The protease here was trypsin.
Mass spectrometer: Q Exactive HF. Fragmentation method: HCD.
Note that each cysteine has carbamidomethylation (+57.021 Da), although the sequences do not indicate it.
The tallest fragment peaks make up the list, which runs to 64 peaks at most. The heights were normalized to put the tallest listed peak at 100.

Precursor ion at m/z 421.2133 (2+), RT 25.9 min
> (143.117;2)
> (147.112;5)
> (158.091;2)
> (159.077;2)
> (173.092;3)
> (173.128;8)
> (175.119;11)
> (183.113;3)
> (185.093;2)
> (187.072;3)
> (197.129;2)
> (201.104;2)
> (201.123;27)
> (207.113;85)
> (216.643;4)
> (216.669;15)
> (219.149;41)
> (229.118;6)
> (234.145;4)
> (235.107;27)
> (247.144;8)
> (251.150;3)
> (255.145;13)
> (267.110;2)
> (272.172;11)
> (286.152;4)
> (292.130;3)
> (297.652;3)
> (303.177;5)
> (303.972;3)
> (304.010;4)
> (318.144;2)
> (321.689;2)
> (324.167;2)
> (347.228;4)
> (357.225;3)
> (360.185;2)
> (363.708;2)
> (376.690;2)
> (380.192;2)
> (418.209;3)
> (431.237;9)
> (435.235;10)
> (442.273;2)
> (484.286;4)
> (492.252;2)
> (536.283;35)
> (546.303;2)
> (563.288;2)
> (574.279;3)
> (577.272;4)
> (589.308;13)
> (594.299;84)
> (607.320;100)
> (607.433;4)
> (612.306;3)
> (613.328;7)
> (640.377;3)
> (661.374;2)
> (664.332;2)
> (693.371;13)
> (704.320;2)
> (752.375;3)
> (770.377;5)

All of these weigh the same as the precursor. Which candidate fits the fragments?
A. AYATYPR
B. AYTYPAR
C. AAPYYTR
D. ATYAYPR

AYATYPR, labeled A.

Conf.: near certain, 99%
Assigned peaks:
| m/z | ion |
|---|---|
| 607.32 | y5 |
| 207.11 | a2 |
| 536.28 | y4 |
| 235.11 | b2 |
| 255.15 | y2-NH3 |
| 589.31 | y5-H2O |
| 175.12 | y1 |
| 272.17 | y2 |
| 435.24 | y3 |
| 770.38 | y6 |
| 173.09 | AT internal |
| 418.21 | y3-NH3 |
| 752.38 | y6-H2O |
| 376.69 | y6-H2O++ |
| 158.09 | y1-NH3 |